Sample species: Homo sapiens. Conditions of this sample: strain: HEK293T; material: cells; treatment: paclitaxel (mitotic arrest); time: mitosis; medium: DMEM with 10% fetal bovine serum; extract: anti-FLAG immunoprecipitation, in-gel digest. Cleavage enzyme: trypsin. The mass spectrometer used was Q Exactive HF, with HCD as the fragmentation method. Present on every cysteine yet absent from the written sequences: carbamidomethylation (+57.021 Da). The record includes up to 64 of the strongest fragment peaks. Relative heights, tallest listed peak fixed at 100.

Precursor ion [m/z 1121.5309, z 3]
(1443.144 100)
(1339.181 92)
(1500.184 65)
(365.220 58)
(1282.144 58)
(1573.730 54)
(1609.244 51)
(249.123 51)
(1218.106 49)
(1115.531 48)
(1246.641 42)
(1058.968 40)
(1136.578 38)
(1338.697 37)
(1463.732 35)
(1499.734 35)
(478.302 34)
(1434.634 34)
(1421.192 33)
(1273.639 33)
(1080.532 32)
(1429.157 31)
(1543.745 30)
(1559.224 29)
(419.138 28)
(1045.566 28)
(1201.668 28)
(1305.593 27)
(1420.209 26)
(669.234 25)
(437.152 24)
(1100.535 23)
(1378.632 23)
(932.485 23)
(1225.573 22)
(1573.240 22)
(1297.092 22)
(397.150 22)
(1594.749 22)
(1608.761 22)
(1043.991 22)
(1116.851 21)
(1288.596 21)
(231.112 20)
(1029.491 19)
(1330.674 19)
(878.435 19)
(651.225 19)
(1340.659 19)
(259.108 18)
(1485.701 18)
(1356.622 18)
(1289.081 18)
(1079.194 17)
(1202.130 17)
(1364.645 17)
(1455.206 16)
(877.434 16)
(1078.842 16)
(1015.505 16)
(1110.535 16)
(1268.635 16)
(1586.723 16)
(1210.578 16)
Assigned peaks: -
Rank 1: not identified